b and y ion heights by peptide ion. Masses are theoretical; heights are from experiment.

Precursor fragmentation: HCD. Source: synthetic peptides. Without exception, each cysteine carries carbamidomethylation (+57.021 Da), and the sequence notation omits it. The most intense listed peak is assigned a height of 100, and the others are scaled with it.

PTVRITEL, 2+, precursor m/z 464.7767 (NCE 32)
(132.102 21) (y1), (199.108 10) (b2), (227.642 4) (b4 2+), (261.145 1) (y2),
(284.184 3) (b5 2+), (334.708 9) (b6 2+), (362.192 2) (y3), (399.229 11) (b7 2+),
(454.277 11) (b4), (567.361 5) (b5), (631.377 9) (y5), (668.409 15) (b6),
(730.446 46) (y6), (797.452 29) (b7), (831.493 100) (y7)

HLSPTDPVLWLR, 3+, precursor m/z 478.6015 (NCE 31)
(175.119 13) (y1), (251.150 26) (b2), (288.203 8) (y2), (294.187 2) (y4 2+),
(338.182 20) (b3), (374.685 12) (b7 2+), (392.247 16) (y6 2+), (474.282 42) (y3),
(536.283 5) (b5), (587.366 100) (y4), (651.310 62) (b6), (686.435 20) (y5),
(748.362 5) (b7), (783.488 22) (y6), (847.431 8) (b8), (898.515 3) (y7)

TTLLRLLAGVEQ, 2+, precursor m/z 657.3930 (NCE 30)
(147.076 100) (y1), (203.103 8) (b2), (276.119 43) (y2), (375.187 4) (y3),
(432.209 7) (y4), (503.246 12) (y5), (585.372 10) (b5), (698.456 11) (b6),
(729.414 5) (y7), (811.540 49) (b7), (882.577 51) (b8), (885.515 10) (y8),
(939.599 45) (b9), (998.599 10) (y9), (1038.667 93) (b10), (1111.683 8) (y10),
(1167.710 80) (b11)

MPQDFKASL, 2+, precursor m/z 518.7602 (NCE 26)
(132.102 4) (y1), (219.134 6) (y2), (229.101 4) (b2), (357.159 3) (b3),
(404.714 4) (y7 2+), (418.266 3) (y4), (453.240 100) (y8 2+), (472.186 3) (b4),
(565.334 4) (y5), (619.254 1) (b5), (680.361 8) (y6), (747.349 2) (b6),
(808.420 9) (y7), (818.387 3) (b7), (905.473 13) (y8)

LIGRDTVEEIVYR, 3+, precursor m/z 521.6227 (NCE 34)
(175.119 16) (y1), (227.175 5) (b2), (338.182 21) (y2), (437.251 35) (y3),
(550.335 27) (y4), (555.325 3) (b5), (656.373 15) (b6), (668.846 100) (y11 2+),
(679.377 31) (y5), (725.388 38) (y12 2+), (755.441 14) (b7), (808.420 31) (y6),
(884.484 13) (b8), (907.488 1) (y7), (1008.536 3) (y8), (1013.526 16) (b9),
(1123.563 4) (y9), (1126.610 1) (b10)

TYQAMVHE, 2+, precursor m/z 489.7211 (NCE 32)
(258.118 2) (y4 2+), (265.118 16) (b2), (285.119 100) (y2), (357.666 2) (y6 2+),
(384.188 25) (y3), (393.177 3) (b3), (464.214 3) (b4), (515.228 15) (y4),
(586.265 38) (y5), (714.324 25) (y6), (877.387 3) (y7)

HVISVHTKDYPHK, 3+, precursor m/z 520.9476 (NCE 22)
(147.113 14) (y1), (237.135 38) (b2), (337.193 13) (b6 2+), (381.224 5) (y3),
(387.716 10) (b7 2+), (444.732 13) (y7 2+), (451.764 6) (b8 2+), (509.277 47) (b9 2+),
(513.262 6) (y8 2+), (536.319 3) (b5), (544.288 20) (y4), (590.809 4) (b10 2+),
(606.312 9) (y10 2+), (659.315 10) (y5), (662.854 100) (y11 2+), (673.378 7) (b6),
(707.865 35) (b12 2+), (712.388 36) (y12 2+), (787.410 6) (y6), (888.457 8) (y7)

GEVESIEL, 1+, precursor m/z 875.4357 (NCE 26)
(187.071 31) (b2), (261.145 41) (y2), (286.140 84) (b3), (374.229 14) (y3),
(415.182 83) (b4), (461.261 22) (y4), (502.214 98) (b5), (590.303 19) (y5),
(615.298 100) (b6), (689.372 12) (y6), (744.341 64) (b7)

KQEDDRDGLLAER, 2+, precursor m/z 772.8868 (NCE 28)
(175.119 75) (y1), (375.199 7) (y3), (465.262 40) (y8 2+), (488.283 5) (y4),
(501.230 41) (b4), (522.775 100) (y9 2+), (580.289 32) (y10 2+), (585.791 5) (b10 2+),
(616.257 45) (b5), (621.310 6) (b11 2+), (644.810 9) (y11 2+), (658.388 99) (y6),
(685.831 10) (b12 2+), (708.839 19) (y12 2+), (887.385 86) (b7), (929.516 38) (y8),
(1044.543 29) (y9), (1170.575 10) (b10), (1370.655 57) (b12)

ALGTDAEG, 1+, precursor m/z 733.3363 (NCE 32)
(185.128 100) (b2), (205.082 19) (y2), (242.150 40) (b3), (276.119 18) (y3),
(343.198 30) (b4), (458.225 57) (b5), (529.262 32) (b6), (658.304 18) (b7)

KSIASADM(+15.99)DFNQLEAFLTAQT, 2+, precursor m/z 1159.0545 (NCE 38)
(120.066 24) (y1), (216.134 17) (b2), (248.124 61) (y2), (319.161 11) (y3),
(329.218 28) (b3), (400.255 65) (b4), (420.209 7) (y4), (487.287 28) (b5),
(533.293 4) (y5), (541.745 6) (b10 2+), (558.325 31) (b6), (598.766 33) (b11 2+),
(662.796 100) (b12 2+), (673.352 37) (b7), (719.338 24) (b13 2+), (783.859 2) (b14 2+),
(820.387 13) (b8), (935.414 37) (b9), (1082.482 24) (b10), (1196.525 17) (b11)

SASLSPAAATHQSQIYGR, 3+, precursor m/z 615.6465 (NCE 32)
(159.076 27) (b2), (175.119 5) (y1), (232.140 5) (y2), (246.108 21) (b3),
(359.193 2) (b4), (395.204 9) (y3), (446.225 4) (b5), (494.752 9) (y8 2+),
(508.288 5) (y4), (545.275 6) (y9 2+), (580.794 8) (y10 2+), (616.313 33) (y11 2+),
(636.346 4) (y5), (651.831 17) (y12 2+), (700.357 100) (y13 2+), (723.378 17) (y6),
(743.873 62) (y14 2+), (800.416 9) (y15 2+), (835.910 1) (b17 2+), (843.932 19) (y16 2+),
(851.437 18) (y7), (988.496 20) (y8), (1089.544 16) (y9), (1160.581 11) (y10),
(1231.618 5) (y11), (1302.655 3) (y12), (1399.708 2) (y13)

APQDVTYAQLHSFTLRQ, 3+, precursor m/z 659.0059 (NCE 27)
(147.076 100) (y1), (169.097 26) (b2), (297.156 9) (b3), (303.178 4) (y2),
(412.183 15) (b4), (444.738 21) (y7 2+), (501.280 11) (y8 2+), (511.251 17) (b5),
(517.309 9) (y4), (565.309 11) (y9 2+), (600.828 19) (y10 2+), (612.804 9) (b11 2+),
(656.320 6) (b12 2+), (664.378 25) (y5), (682.359 26) (y11 2+), (732.883 62) (y12 2+),
(751.410 55) (y6), (782.418 36) (y13 2+), (839.931 75) (y14 2+), (888.469 42) (y7),
(903.960 49) (y15 2+), (914.971 11) (b16 2+), (974.458 8) (b9), (1001.553 13) (y8),
(1087.542 6) (b10), (1129.611 6) (y9), (1200.648 9) (y10)

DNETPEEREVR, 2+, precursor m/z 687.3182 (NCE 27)
(175.119 13) (y1), (230.077 5) (b2), (274.187 18) (y2), (344.690 3) (y5 2+),
(359.120 6) (b3), (457.738 7) (y7 2+), (508.262 37) (y8 2+), (559.331 4) (y4),
(572.783 7) (y9 2+), (629.805 100) (y10 2+), (688.374 4) (y5), (914.469 4) (y7),
(1100.449 13) (b9), (1199.517 8) (b10)